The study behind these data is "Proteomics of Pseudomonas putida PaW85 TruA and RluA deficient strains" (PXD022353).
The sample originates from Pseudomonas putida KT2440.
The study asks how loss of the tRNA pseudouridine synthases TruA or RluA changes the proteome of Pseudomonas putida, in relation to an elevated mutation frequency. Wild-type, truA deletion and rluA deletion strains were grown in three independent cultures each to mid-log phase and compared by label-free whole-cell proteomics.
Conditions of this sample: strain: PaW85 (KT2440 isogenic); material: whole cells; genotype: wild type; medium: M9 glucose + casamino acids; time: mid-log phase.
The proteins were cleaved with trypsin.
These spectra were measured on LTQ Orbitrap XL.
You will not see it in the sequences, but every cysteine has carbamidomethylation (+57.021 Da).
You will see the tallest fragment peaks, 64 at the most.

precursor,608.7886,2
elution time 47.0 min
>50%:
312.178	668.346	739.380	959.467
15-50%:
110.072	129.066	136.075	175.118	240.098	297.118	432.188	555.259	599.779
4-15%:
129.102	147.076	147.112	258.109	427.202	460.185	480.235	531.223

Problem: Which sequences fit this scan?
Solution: EQGYALQDHR
Probability: 99%

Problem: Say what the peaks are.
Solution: 175.118: y1, 312.178: y2, 427.202: y3, 555.259: y4, 668.346: y5, 739.380: y6, 959.467: y8, 480.235: y8^2, 258.109: b2, 240.098: b2-18, 297.118: b3-18, 460.185: b4-18, 531.223: b5-18, 599.779: p-18^2, 110.072: imm. H, 136.075: imm. Y

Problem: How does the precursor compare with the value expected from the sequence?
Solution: The expected m/z is 608.7889, making the error -0.5 ppm.

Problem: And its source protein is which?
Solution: DNA polymerase III subunit chi (holC, Q88P74), residues 129 to 138.